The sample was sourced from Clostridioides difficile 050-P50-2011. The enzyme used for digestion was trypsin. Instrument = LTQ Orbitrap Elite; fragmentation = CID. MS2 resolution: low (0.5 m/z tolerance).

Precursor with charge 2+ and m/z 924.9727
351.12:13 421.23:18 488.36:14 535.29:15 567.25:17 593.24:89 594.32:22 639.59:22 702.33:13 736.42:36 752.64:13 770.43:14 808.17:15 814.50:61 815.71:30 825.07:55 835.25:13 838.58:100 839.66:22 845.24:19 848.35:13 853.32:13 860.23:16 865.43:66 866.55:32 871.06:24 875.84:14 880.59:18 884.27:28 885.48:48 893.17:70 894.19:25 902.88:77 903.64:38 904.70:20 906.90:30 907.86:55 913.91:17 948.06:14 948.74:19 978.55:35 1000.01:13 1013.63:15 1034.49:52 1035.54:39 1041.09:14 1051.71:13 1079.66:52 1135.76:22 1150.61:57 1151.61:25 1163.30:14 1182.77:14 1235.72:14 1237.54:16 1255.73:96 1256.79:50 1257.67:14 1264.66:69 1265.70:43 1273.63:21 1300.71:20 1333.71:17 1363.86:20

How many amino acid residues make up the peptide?
It contains 18 residues.

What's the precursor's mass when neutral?
1847.931 Da, i.e. (m/z − 1.00728) × 2.

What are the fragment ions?
351.12: y3, 535.29: y5, 736.42: y7, 865.43: y8, 978.55: y9, 1079.66: y10, 1150.61: y11, 1264.66: y12, 1363.86: y13, 825.07: y16^2+, 770.43: b8, 866.55: y8 isotope, 1151.61: y11 isotope, 1265.70: y12 isotope

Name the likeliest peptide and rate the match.
VTIGDVNATLENSIAGM(ox)K
Conf.: 0.99

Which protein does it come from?
ABC transporter multidrug-family ATP-binding/permease (SAMEA1710456_00592, A0AAX3GWF5), residues 187 to 204; the same sequence is also encoded elsewhere (other genes: 1).